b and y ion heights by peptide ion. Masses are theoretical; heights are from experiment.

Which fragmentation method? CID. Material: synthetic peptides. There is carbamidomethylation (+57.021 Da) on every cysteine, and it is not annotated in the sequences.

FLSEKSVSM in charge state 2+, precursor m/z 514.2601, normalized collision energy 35
<pre>
150.058=4 (y1)
237.090=14 (y2)
261.160=31 (b2)
336.159=1 (y3)
340.668=1 (y6++)
348.192=3 (b3)
384.184=2 (y7++)
396.219=1 (b7++)
423.191=1 (y4)
439.735=13 (b8++)
477.234=2 (b4)
551.286=5 (y5)
605.329=2 (b5)
680.328=7 (y6)
692.361=1 (b6)
767.360=100 (y7)
791.430=18 (b7)
878.462=21 (b8)
880.444=2 (y8)
</pre>

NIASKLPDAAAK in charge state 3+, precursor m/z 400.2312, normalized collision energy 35
<pre>
145.097=1 (y3++)
147.113=3 (y1)
180.616=1 (y4++)
218.150=1 (y2)
228.134=100 (b2)
238.129=1 (y5++)
257.653=1 (b5++)
286.656=23 (y6++)
289.187=1 (y3)
299.171=12 (b3)
314.195=4 (b6++)
343.198=7 (y7++)
360.224=5 (y4)
362.721=19 (b7++)
386.203=7 (b4)
407.245=5 (y8++)
420.235=1 (b8++)
450.761=61 (y9++)
455.753=1 (b9++)
475.251=3 (y5)
491.272=3 (b10++)
514.298=6 (b5)
526.790=6 (b11++)
542.822=9 (y11++)
572.304=25 (y6)
627.382=4 (b6)
685.388=4 (y7)
724.435=1 (b7)
813.483=1 (y8)
839.462=1 (b8)
900.515=1 (y9)
971.552=1 (y10)
981.536=1 (b10)
</pre>

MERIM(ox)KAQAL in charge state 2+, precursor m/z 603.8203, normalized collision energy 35
<pre>
203.139=2 (y2)
261.090=8 (b2)
331.198=6 (y3)
339.159=1 (b5++)
339.186=1 (y6++)
395.728=3 (y7++)
402.235=8 (y4)
403.207=5 (b6++)
438.725=13 (b7++)
502.754=23 (b8++)
530.276=41 (b4)
530.330=41 (y5)
538.273=100 (b9++)
538.300=100 (y9++)
677.311=48 (b5)
677.365=48 (y6)
790.449=9 (y7)
805.406=29 (b6)
876.443=31 (b7)
946.550=1 (y8)
1004.502=4 (b8)
1075.539=1 (b9)
1075.593=1 (y9)
</pre>

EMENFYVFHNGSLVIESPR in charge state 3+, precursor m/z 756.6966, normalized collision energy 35
<pre>
261.090=1 (b2)
272.172=2 (y2)
301.169=2 (y5++)
350.703=5 (y6++)
359.204=17 (y3)
390.133=1 (b3)
407.245=3 (y7++)
450.761=1 (y8++)
479.272=1 (y9++)
488.246=38 (y4)
504.176=1 (b4)
536.293=1 (y10++)
599.255=1 (b9++)
601.330=100 (y5)
604.823=14 (y11++)
651.244=4 (b5)
656.277=1 (b10++)
678.357=36 (y12++)
684.788=2 (b11++)
700.399=58 (y6)
727.891=42 (y13++)
728.304=42 (b12++)
784.846=18 (b13++)
813.483=13 (y7)
814.308=7 (b6)
882.957=25 (y15++)
890.922=10 (b15++)
900.515=3 (y8)
913.376=2 (b7)
939.979=18 (y16++)
955.443=9 (b16++)
957.536=3 (y9)
998.959=3 (b17++)
1060.444=2 (b8)
1071.579=1 (y10)
1197.503=1 (b9)
1311.546=1 (b10)
1368.568=1 (b11)
1455.600=1 (b12)
1568.684=1 (b13)
</pre>

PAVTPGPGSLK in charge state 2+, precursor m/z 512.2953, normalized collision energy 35
<pre>
147.113=1 (y1)
169.097=24 (b2)
251.155=1 (y5++)
260.197=1 (y2)
268.166=24 (b3)
328.192=2 (y7++)
347.229=1 (y3)
369.213=28 (b4)
378.716=1 (y8++)
404.250=1 (y4)
428.250=1 (y9++)
463.769=1 (y10++)
466.266=2 (b5)
501.303=2 (y5)
523.287=1 (b6)
558.325=6 (y6)
620.340=1 (b7)
655.377=100 (y7)
677.362=1 (b8)
756.425=51 (y8)
764.394=1 (b9)
855.493=43 (y9)
877.478=2 (b10)
926.531=9 (y10)
</pre>